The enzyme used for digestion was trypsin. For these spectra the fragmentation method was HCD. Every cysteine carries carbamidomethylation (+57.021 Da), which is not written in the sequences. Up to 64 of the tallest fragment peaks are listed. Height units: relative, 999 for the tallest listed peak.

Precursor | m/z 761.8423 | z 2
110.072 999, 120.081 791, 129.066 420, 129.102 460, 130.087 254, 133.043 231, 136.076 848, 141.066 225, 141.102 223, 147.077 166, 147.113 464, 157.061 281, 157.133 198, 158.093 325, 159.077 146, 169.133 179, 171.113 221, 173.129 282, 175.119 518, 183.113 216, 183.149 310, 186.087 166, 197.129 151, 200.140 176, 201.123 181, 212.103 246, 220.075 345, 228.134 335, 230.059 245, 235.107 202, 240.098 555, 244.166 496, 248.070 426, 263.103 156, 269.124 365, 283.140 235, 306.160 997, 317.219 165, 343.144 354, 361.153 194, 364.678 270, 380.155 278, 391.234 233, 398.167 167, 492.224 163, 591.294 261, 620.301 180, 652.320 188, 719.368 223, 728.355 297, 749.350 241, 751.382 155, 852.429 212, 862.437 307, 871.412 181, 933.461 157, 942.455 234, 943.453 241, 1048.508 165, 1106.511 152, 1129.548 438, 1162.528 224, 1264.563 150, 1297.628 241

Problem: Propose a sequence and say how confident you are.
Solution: CSINDALENDFPK
Match confidence: 0.90

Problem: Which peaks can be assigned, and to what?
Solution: 147.113 is y1 +K; 244.166 is y2 +P; 391.234 is y3 +F; 620.301 is y5 +ND; 749.350 is y6 +E; 862.437 is y7 +L; 933.461 is y8 +A; 1048.508 is y9 +D; 1162.528 is y10 +N; 248.070 is b2 +CS; 361.153 is b3 +I; 129.102 is y1-H2O; 130.087 is y1-NH3; 230.059 is b2-H2O; 343.144 is b3-H2O; 133.043 is a1; 220.075 is a2; 120.081 is immonium F

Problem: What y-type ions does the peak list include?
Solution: y1, y2, y3, y5, y6, y7, y8, y9 and y10.

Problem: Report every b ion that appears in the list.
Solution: b2 and b3.

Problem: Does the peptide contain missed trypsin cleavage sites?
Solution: No missed sites.

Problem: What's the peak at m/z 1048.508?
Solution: Ion: y9. m/z: 1048.508. Corresponds to the last 9 residues (DALENDFPK), charge 1+.